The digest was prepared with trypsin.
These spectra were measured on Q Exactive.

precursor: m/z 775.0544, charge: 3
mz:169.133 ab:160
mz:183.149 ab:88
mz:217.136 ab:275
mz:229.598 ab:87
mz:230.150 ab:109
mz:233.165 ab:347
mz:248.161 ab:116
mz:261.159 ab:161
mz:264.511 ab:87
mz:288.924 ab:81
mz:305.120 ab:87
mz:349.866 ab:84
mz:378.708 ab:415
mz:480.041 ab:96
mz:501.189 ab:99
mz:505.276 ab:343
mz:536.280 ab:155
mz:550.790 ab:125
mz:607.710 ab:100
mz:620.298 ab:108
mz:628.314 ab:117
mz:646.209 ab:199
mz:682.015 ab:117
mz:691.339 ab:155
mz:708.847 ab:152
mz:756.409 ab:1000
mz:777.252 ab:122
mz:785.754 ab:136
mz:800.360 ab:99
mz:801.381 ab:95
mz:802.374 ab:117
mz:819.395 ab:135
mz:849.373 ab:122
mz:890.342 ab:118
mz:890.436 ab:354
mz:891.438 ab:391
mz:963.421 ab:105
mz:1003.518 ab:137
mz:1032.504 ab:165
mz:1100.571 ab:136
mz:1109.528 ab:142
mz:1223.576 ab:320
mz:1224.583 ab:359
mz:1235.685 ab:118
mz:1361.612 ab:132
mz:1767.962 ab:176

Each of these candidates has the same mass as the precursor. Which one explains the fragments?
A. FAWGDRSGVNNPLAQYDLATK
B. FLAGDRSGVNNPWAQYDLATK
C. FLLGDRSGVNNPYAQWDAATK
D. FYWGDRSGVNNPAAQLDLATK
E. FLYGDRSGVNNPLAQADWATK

E = FLYGDRSGVNNPLAQADWATK. Count of matched b and y ions: 1 for A, 2 for B, 5 for C, 1 for D and 12 for E.

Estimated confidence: very high, 99%
Matched peaks: 248.161 (y_2), 505.276 (y_4), 620.298 (y_5), 691.339 (y_6), 819.395 (y_7), 890.436 (y_8), 1003.518 (y_9), 1100.571 (y_10), 550.790 (y_10^2+), 261.159 (b_2), 1109.528 (b_10), 1223.576 (b_11), 230.150 (y_2-H2O), 801.381 (y_7-H2O), 802.374 (y_7-NH3), 708.847 (b_13-NH3^2+), 233.165 (a_2), 891.438 (y_8 M+1), 1224.583 (b_11 M+1)